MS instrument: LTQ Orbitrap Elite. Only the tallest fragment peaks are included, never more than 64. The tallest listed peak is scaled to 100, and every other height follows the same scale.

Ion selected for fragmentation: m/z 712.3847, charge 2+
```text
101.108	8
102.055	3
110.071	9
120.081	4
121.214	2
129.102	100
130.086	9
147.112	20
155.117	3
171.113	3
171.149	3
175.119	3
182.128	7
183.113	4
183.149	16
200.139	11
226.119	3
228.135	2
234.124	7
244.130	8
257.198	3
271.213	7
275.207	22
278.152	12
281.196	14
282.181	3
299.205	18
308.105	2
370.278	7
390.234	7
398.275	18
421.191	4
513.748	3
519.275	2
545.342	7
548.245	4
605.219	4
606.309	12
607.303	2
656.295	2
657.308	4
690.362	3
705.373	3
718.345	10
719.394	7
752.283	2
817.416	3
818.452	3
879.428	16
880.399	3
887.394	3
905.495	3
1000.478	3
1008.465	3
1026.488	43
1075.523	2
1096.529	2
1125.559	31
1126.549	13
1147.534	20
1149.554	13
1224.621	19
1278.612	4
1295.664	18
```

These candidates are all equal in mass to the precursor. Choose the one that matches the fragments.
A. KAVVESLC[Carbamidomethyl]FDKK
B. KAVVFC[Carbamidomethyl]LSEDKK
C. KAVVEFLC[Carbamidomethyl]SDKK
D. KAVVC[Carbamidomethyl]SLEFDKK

Option: B; peptide: KAVVFC[Carbamidomethyl]LSEDKK. The b and y ions that match come to 12 for A, 20 for B, 12 for C and 12 for D.

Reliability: 99%
Matched peaks:
101.108 a1
102.055 imm. E
120.081 imm. F
129.102 y1-H2O
130.086 y1-NH3
147.112 y1
171.113 int AV
182.128 b2-H2O
183.113 b2-NH3
200.139 b2
244.130 int DK
257.198 y2-H2O
271.213 a3
275.207 y2
281.196 b3-H2O
282.181 b3-NH3
299.205 b3
308.105 int FC[Carbamidomethyl]
370.278 a4
390.234 y3
398.275 b4
421.191 int FC[Carbamidomethyl]L
513.748 y8++
519.275 y4
545.342 b5
606.309 y5
607.303 y5 isotope
705.373 b6
719.394 y6
818.452 b7
879.428 y7
905.495 b8
1026.488 y8
1125.559 y9
1126.549 y9 isotope
1149.554 b10
1224.621 y10
1295.664 y11